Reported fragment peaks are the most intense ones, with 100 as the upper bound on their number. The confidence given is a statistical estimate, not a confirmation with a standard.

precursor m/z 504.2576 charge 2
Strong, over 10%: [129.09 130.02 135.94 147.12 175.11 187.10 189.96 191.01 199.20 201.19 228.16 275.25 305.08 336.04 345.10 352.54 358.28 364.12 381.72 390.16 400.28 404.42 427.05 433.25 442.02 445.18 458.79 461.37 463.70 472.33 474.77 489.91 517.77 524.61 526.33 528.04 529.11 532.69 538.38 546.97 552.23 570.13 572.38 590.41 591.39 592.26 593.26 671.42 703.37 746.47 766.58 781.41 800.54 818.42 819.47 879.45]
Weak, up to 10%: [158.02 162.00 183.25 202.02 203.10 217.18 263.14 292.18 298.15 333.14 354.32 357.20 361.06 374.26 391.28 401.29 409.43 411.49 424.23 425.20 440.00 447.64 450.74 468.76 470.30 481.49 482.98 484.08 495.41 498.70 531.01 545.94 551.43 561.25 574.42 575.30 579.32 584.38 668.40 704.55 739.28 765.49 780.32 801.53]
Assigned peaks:
147.12 → y(1) +K
275.25 → y(2) +K
374.26 → y(3) +V
461.37 → y(4) +S
590.41 → y(5) +E
703.37 → y(6) +L
818.42 → y(7) +D
189.96 → b(1) +[Acetyl]-M[Oxidation]
305.08 → b(2) +D
129.09 → y(1)-H2O
357.20 → y(3)-NH3
162.00 → a(1)
390.16 → a(3)
495.41 → prec-H2O(2+)
591.39 → y(5)+i
704.55 → y(6)+i
Sequence: [Acetyl]-M[Oxidation]DLESVKK
Confidence in the match: very high
PTMs: acetylation on the N-terminus and oxidation on M1; Theoretical neutral mass: 1006.5005 Da; Matched intensity: 32%; Neutral mass: 1006.501 Da

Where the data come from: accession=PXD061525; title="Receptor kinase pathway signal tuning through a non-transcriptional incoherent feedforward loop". The sample is from Arabidopsis thaliana. The sample: treatment: CLE45 peptide; material: roots; dose: 20 nM; time: 3 h treatment; extract: anti-GFP immunoprecipitate, gel lane 15-250 kDa. Peptides were produced with trypsin as the protease. The instrument used was Orbitrap Fusion. Low-resolution MS/MS; allow 0.5 m/z on fragment masses.